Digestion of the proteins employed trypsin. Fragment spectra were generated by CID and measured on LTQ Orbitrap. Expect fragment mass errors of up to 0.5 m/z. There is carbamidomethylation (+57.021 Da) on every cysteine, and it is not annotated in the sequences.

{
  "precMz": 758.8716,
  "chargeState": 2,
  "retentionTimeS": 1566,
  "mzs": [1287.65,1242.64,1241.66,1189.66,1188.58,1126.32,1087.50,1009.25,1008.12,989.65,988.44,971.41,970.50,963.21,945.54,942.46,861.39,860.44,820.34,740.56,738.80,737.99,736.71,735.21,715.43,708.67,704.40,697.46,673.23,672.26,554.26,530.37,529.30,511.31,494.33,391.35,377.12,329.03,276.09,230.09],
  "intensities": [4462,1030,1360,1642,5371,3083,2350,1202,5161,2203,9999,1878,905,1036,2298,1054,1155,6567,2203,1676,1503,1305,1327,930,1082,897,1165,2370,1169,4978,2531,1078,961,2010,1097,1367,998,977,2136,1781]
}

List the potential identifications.
TQVTVQYE(+14.02)YDTR (prob. 90%)

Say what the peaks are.
230.09 (b2) | 276.09 (y2) | 329.03 (b3) | 391.35 (y3) | 511.31 (b5-H2O) | 529.30 (b5) | 554.26 (y4) | 697.46 (y5) | 708.67 (y11++) | 820.34 (b7) | 860.44 (y6) | 861.39 (y6 13C) | 945.54 (b8-H2O) | 970.50 (y7-H2O) | 971.41 (y7-NH3) | 988.44 (y7) | 1087.50 (y8) | 1126.32 (b9) | 1188.58 (y9) | 1189.66 (y9 13C) | 1241.66 (b10) | 1242.64 (b10 13C) | 1287.65 (y10)

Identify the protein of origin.
S-adenosylmethionine synthase (Tb06.30P15.620, Q586F9), residues 169 to 180; number of other genes with the same peptide: 2.

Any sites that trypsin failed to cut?
No site was missed.

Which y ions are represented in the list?
y2, y3, y4, y5, y6, y7, y8, y9, y10 and y11.